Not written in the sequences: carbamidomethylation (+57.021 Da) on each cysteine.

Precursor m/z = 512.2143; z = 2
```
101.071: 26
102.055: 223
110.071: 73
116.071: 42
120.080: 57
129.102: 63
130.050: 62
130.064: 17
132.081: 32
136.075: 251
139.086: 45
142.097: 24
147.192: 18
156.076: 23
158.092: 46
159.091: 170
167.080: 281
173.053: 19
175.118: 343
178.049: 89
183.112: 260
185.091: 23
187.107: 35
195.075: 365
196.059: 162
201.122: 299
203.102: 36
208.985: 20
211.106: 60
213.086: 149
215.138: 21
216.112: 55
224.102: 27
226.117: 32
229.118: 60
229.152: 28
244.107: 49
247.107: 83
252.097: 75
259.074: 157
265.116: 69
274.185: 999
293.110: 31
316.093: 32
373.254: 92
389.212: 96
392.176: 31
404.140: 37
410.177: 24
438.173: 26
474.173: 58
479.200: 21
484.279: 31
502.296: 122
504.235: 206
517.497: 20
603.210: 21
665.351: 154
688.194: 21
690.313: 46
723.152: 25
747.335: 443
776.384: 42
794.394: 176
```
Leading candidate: EM[+15.9949]GWDDVR
How sure: 0.99
Calculated mass: 1022.4127 Da
Explained intensity: 44%
Cleavages seen: 6 of 7
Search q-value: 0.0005
Neutral mass: 1022.414 Da
Order not shown by the fragments: E1-M2
Marked peaks: {"102.055": "a1", "158.092": "y1-NH3", "159.091": "immonium W", "175.118": "y1", "213.086": "b2-CH4SO", "244.107": "y4-NH3(2+)", "259.074": "b2-H2O", "274.185": "y2", "316.093": "b3-H2O", "389.212": "y3", "504.235": "y4", "690.313": "y5", "747.335": "y6"}

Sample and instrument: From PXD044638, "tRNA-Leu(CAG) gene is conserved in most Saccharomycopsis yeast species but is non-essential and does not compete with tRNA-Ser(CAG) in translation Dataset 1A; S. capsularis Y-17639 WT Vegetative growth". Sample origin: Saccharomycopsis capsularis. The sample: strain: NRRL Y-17639; genotype: wild type; material: cells; medium: YPD agar; time: vegetative growth, 3 days. The protease here was trypsin. Measured on Q Exactive. Fragments with a clear isotope pattern were recalculated as singly charged ions.